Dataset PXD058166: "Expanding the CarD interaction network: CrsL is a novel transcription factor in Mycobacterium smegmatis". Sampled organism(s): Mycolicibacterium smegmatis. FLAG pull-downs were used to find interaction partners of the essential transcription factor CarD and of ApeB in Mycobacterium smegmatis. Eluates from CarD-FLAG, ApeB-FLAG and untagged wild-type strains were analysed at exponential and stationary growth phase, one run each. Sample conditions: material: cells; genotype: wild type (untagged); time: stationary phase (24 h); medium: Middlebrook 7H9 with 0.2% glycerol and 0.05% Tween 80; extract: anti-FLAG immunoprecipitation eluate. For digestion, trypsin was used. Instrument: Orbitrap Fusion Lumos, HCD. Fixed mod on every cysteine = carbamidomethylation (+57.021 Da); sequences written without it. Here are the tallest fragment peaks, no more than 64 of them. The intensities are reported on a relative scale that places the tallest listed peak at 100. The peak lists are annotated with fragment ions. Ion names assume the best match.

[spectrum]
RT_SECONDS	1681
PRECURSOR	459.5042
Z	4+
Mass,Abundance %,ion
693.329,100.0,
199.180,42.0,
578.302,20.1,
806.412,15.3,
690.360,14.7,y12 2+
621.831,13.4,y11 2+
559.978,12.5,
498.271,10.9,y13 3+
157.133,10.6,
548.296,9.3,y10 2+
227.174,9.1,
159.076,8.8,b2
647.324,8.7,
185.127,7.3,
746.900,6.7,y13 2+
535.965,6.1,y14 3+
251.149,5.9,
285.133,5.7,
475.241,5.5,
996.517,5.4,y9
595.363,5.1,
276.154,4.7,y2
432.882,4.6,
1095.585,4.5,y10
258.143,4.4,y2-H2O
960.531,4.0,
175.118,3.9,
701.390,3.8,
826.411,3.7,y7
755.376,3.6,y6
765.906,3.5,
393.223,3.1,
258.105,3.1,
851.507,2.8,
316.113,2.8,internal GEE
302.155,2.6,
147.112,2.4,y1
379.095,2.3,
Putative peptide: SAALLHFVGIAHRGEEK
Confidence in the match: 0.99
Runners-up: none found
Mods: none
Elemental formula: C82H131N25O23
Calculated mass: 1833.9850 Da
Error: +1.5 ppm
Bonds covered: 11 of 16
Protein: Branched-chain amino acid ABC transporter (LivG) (MSMEI_3167, I7FDP2)
Species: Mycolicibacterium smegmatis
Neutral mass: 1833.988 Da
Probably co-isolated: LIDNAAFR [z=2] - y1 175.118, b2 227.174, y3 393.223, y5 578.302, y6 693.329, y7 806.412